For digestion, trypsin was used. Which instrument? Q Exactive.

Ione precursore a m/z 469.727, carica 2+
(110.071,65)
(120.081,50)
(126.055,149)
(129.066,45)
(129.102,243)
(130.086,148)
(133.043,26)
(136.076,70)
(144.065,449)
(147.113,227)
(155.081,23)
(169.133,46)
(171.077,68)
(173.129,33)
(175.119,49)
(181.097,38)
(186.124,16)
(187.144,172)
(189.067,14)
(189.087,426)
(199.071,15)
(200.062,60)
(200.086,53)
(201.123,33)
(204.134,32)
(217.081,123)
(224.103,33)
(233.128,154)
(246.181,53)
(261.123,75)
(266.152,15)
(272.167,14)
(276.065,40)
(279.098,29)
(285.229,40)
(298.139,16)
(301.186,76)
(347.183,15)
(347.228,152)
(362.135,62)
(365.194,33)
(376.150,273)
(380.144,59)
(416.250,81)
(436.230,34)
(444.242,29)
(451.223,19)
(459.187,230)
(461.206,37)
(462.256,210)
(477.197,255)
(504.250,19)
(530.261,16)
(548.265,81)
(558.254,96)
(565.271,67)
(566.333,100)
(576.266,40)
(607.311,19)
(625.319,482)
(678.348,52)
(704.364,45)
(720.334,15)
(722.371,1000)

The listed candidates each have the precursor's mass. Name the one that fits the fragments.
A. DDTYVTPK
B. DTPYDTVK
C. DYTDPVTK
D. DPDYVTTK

Candidate B, DTPYDTVK. Matched b and y ions: 1 for A, 8 for B, 4 for C and 1 for D.

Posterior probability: 0.99
What each peak is:
m/z 147.113: y1
m/z 246.181: y2
m/z 347.228: y3
m/z 462.256: y4
m/z 625.319: y5
m/z 722.371: y6
m/z 217.081: b2
m/z 477.197: b4
m/z 129.102: y1-H2O
m/z 130.086: y1-NH3
m/z 444.242: y4-H2O
m/z 607.311: y5-H2O
m/z 704.364: y6-H2O
m/z 199.071: b2-H2O
m/z 459.187: b4-H2O
m/z 189.087: a2
m/z 173.129: internal TV-CO
m/z 201.123: internal TV
m/z 233.128: internal PY-CO
m/z 261.123: internal PY
m/z 279.098: internal YD
m/z 362.135: internal YDT-H2O
m/z 376.150: internal PYD
m/z 380.144: internal YDT
m/z 576.266: internal PYDTV
m/z 136.076: Y immonium
Likely also present: NIHAEIANQPTAK/3 at m/z 469.58, with b3 365.194, y4 416.250, b4 436.230, b5 565.271